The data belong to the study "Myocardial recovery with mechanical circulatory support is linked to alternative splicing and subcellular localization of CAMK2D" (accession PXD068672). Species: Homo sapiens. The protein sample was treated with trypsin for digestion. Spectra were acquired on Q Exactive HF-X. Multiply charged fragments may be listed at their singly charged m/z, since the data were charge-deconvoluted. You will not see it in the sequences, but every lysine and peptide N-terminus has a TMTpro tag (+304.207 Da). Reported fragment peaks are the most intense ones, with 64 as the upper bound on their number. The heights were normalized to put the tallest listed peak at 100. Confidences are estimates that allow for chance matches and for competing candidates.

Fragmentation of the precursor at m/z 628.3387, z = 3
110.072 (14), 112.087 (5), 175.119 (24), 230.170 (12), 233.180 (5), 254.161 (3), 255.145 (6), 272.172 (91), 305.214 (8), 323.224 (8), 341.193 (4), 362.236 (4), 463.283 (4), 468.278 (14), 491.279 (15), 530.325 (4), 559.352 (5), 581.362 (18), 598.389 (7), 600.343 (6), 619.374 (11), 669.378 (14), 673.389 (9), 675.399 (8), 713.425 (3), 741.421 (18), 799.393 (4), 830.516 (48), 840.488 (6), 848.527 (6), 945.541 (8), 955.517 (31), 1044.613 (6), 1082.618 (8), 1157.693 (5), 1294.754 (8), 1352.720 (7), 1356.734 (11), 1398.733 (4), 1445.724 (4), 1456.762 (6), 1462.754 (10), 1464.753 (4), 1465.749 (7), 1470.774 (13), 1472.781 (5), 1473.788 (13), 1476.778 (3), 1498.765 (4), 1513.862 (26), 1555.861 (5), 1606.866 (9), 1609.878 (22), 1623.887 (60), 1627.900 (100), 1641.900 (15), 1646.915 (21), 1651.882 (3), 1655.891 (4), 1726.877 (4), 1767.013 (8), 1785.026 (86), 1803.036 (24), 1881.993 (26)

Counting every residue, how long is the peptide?
Number of residues: 11.

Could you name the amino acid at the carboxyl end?
R = arginine.

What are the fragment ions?
175.119 -> y1; 272.172 -> y2; 362.236 -> b1; 491.279 -> b2; 741.421 -> b4; 840.488 -> b5; 955.517 -> b6; 254.161 -> y2-H2O; 255.145 -> y2-NH3; 341.193 -> y3-H3PO4; 830.516 -> y5-H3PO4; 945.541 -> y6-H3PO4; 1044.613 -> y7-H3PO4; 1157.693 -> y8-H3PO4; 1294.754 -> y9-H3PO4; 1513.862 -> b9-H3PO4; 463.283 -> a2; 600.343 -> a3; 713.425 -> a4; 110.072 -> immonium H; 112.087 -> immonium R-NH3; 305.214 -> whole tag

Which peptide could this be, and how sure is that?
GEHLVDGKS(ph)PR
How sure: 99%

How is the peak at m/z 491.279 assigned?
The identity of the m/z 491.279 peak is b2: the first 2 residues (GE), charge 1+.

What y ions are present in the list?
y1 and y2.

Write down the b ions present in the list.
b1, b2, b4, b5 and b6.

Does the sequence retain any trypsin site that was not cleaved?
1, after K8.